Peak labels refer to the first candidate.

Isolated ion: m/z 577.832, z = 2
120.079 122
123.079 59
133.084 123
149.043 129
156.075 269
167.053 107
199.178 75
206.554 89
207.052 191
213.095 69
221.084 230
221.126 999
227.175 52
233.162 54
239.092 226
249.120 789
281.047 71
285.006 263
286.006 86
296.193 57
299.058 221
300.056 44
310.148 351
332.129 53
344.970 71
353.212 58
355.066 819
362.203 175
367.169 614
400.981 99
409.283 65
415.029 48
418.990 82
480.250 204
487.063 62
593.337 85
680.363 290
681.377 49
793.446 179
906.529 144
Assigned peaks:
156.08	y1+ +H
213.10	y2+ +G
310.15	y3+ +P
367.17	y4+ +G
480.25	y5+ +L
593.34	y6+ +L
680.36	y7+ +S
793.45	y8+ +L
906.53	y9+ +L
249.12	b2+ +TF
362.20	b3+ +L
221.13	a2+
199.18	int LL-CO
227.18	int LL
120.08	Imm-F
Assignment: TFLLSLLGPGH [confident]
Monoisotopic mass: 1153.6495 Da
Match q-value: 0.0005
Measured neutral mass: 1153.649 Da

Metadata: Conditions of this sample: organism: Nicotiana benthamiana. Proteins were subjected to digestion with trypsin. Note that the data were acquired on Orbitrap Exploris 480 with HCD fragmentation.